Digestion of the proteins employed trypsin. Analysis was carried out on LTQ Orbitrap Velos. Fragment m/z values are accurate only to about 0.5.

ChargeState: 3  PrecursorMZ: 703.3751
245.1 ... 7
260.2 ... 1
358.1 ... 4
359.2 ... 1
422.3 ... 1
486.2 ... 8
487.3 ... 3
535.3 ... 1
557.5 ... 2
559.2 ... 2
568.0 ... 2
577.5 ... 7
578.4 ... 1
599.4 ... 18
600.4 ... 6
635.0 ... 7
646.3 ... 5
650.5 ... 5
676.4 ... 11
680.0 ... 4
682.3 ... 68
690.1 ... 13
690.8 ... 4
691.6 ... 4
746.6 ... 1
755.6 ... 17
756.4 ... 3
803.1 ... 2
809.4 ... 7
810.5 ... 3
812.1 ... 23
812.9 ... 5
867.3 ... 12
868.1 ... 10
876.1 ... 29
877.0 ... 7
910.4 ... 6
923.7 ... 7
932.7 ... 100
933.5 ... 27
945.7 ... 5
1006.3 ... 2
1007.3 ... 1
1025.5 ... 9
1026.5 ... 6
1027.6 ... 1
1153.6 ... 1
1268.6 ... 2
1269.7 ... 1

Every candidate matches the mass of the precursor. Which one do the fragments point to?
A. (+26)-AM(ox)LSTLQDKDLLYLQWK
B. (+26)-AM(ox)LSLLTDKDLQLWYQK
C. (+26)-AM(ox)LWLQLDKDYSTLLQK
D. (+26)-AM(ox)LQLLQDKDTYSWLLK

Option: D; peptide: (+26)-AM(ox)LQLLQDKDTYSWLLK. Totals of matched b and y ions: 5 for A, 5 for B, 5 for C and 21 for D.

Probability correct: 0.85
Fragment matches:
245.1: b(2)
358.1: b(3)
359.2: b(3) 13C
486.2: b(4)
487.3: b(4) 13C
577.5: y(9)++
599.4: b(5)
600.4: b(5) 13C
635.0: y(10)++
646.3: y(5)
650.5: b(11)++
690.1: y(11)-H2O++ or y(11)-NH3++
755.6: y(12)++
809.4: y(6)
810.5: y(6) 13C
812.1: y(13)++
867.3: y(14)-H2O++ or y(14)-NH3++
876.1: y(14)++
910.4: y(7)
932.7: y(15)++
1025.5: y(8)
1026.5: y(8) 13C
1153.6: y(9)
1268.6: y(10)
1269.7: y(10) 13C